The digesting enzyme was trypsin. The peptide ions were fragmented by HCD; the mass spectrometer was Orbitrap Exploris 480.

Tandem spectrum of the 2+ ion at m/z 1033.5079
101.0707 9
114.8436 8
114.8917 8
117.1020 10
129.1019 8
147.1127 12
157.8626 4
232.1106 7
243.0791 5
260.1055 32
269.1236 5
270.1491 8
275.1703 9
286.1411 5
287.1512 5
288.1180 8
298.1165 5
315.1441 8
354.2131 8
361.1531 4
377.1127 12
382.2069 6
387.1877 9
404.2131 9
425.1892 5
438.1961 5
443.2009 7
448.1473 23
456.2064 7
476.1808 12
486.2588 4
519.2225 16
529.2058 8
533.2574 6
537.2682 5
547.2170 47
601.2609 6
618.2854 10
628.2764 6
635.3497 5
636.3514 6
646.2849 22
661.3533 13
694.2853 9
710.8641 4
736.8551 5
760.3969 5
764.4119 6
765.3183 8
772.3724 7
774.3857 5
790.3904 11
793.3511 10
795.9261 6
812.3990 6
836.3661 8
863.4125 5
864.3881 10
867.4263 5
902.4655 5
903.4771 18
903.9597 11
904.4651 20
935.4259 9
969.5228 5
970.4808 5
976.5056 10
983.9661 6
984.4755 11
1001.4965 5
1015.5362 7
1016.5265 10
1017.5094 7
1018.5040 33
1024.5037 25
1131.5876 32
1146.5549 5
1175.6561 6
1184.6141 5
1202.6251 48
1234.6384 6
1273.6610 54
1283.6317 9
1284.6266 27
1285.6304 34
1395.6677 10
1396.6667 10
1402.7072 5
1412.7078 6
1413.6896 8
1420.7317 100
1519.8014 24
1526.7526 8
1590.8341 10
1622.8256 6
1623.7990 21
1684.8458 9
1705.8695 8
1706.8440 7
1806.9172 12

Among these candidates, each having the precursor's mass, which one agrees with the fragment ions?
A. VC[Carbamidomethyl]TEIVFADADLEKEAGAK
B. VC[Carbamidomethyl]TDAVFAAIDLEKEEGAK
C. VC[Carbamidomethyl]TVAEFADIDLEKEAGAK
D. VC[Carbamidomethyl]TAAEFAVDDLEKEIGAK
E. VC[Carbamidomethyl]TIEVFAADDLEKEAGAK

The answer is B, VC[Carbamidomethyl]TDAVFAAIDLEKEEGAK. Totals of matched b and y ions: 9 for A, 29 for B, 8 for C, 8 for D and 9 for E.

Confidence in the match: very high, 99%
Explained peaks: [(129.1019, "y1-H2O"), (147.1127, "y1"), (232.1106, "a2"), (260.1055, "b2"), (275.1703, "y3"), (286.1411, "int DAV"), (288.1180, "int TDA"), (361.1531, "b3"), (377.1127, "int C[Carbamidomethyl]TD"), (387.1877, "y4-NH3"), (404.2131, "y4"), (448.1473, "int C[Carbamidomethyl]TDA"), (476.1808, "b4"), (486.2588, "int DLEK"), (519.2225, "a5"), (529.2058, "b5-H2O"), (533.2574, "y5"), (547.2170, "b5"), (628.2764, "b6-H2O"), (646.2849, "b6"), (661.3533, "y6"), (710.8641, "y13++"), (760.3969, "y14++"), (772.3724, "y7-H2O"), (790.3904, "y7"), (793.3511, "b7"), (795.9261, "y15++"), (864.3881, "b8"), (903.4771, "y8"), (903.9597, "y17++"), (904.4651, "y17++ M+1"), (935.4259, "b9"), (983.9661, "y18++"), (984.4755, "y18++ M+1"), (1018.5040, "y9"), (1024.5037, "precursor-H2O++"), (1131.5876, "y10"), (1184.6141, "y11-H2O"), (1202.6251, "y11"), (1273.6610, "y12"), (1402.7072, "y13-H2O"), (1420.7317, "y13"), (1519.8014, "y14"), (1590.8341, "y15"), (1705.8695, "y16"), (1806.9172, "y17")]